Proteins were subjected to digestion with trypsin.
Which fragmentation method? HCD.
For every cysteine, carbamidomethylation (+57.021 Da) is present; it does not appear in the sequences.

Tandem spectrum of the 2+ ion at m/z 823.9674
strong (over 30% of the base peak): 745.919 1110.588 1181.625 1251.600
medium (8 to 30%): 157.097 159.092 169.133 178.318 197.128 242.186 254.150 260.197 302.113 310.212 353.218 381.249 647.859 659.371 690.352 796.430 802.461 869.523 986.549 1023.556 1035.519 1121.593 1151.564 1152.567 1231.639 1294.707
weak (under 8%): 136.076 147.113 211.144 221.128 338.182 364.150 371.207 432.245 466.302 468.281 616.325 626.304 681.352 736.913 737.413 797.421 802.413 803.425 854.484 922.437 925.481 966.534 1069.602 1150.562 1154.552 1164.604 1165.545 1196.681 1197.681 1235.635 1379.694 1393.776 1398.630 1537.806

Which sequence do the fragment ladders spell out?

Given a precursor m/z of 823.9674 and a charge of 2+, the neutral mass equals 1645.920 Da.

Here is the y series, read from the C-terminus and starting from water plus a proton (19.018):
y1 147.113: +128.095 = K
y2 260.197: +113.084 = L/I
y4 432.245: +172.048 = possibly D + G
y6 659.371: +227.126 = possibly A + R, or L/I + N, or Q + V
y7 796.430: +137.059 = H
y9 966.534: +170.104 = possibly A + V, or G + L/I
y10 1023.556: +57.022 = G
y11 1110.588: +87.032 = S
y12 1181.625: +71.037 = A
y13 1294.707: +113.082 = L/I
y14 1393.776: +99.069 = V
Intact peptide (MH+) less the final y ion: 253.15 = possibly P + R

b series, read from the N-terminus, starting from a proton (1.007):
b? 157.097: +156.090 = possibly R, or G + V
b? 254.150: +97.053 = P
b? 353.218: +99.068 = V
b? 466.302: +113.084 = L/I

So far the sequence reads [gap 156.090]PVLASG[gap 170.104]H[gap 227.126][gap 172.048]LK, with masses in place of the unread parts. I and L are not distinguished.

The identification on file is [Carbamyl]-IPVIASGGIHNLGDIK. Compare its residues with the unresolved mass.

156.090 = [Carbamyl]-I (calculated 156.090)
170.104 = GI (calculated 170.106)
227.126 = NL (calculated 227.127)
172.048 = GD (calculated 172.048)
Total: 1645.915 Da calculated, 1645.920 Da from the precursor.

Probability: 0.85
Fragment ions: y1 = 147.113, b1 = 157.097, PV-CO internal = 169.133, PV internal = 197.128, y2-H2O = 242.186, b2 = 254.150, y2 = 260.197, PVI internal = 310.212, b3 = 353.218, PVIA internal = 381.249, y4 = 432.245, b4 = 466.302, PVIAS internal = 468.281, y13 2+ = 647.859, y6 = 659.371, y15-H2O 2+ = 736.913, y15-NH3 2+ = 737.413, y15 2+ = 745.919, y7 = 796.430, y9 = 966.534, y10 = 1023.556, y11 = 1110.588, y12-NH3 = 1164.604, y12 = 1181.625, b12-H2O = 1197.681, y13 = 1294.707, y14 = 1393.776